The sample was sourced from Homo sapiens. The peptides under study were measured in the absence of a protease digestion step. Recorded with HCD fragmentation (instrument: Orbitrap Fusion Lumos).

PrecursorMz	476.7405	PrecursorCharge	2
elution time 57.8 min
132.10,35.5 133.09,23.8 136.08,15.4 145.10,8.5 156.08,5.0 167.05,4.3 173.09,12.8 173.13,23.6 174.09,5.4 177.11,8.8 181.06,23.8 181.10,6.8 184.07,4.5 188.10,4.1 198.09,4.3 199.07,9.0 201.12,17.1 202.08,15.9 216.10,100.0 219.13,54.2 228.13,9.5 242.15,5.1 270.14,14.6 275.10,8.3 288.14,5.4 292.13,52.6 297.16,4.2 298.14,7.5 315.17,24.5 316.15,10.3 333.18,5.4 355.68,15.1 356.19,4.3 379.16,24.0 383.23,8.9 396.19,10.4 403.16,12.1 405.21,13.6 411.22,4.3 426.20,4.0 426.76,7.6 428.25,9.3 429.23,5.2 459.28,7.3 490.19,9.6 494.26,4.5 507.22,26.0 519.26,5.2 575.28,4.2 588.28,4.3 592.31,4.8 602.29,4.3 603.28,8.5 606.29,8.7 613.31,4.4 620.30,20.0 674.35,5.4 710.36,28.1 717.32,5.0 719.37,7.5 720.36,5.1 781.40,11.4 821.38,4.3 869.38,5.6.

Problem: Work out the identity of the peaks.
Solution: 132.10 -> y1+, 136.08 -> immonium Y, 174.09 -> internal NS-CO, 184.07 -> internal NS-H2O, 188.10 -> a2+, 198.09 -> b2-H2O+, 199.07 -> b2-NH3+, 201.12 -> y2-H2O+, 202.08 -> internal NS, 216.10 -> b2+, 219.13 -> y2+, 228.13 -> internal LN, 242.15 -> internal QL, 292.13 -> internal QY, 315.17 -> y3-H2O+, 316.15 -> y3-NH3+, 333.18 -> y3+, 356.19 -> internal QLN, 379.16 -> b3+, 405.21 -> internal YQL, 428.25 -> y4-H2O+, 429.23 -> y4-NH3+, 490.19 -> b4-NH3+, 507.22 -> b4+, 519.26 -> internal YQLN, 592.31 -> a5+, 602.29 -> b5-H2O+, 603.28 -> b5-NH3+, 620.30 -> b5+, 717.32 -> b6-NH3+, 719.37 -> y6-H2O+, 720.36 -> y6-NH3+, 821.38 -> b7+

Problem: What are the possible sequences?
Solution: {"SQYQLNSI": 0.99}

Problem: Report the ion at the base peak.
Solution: The peak at m/z 216.10 belongs to b2+, i.e. the first 2 residues (SQ), charge 1+.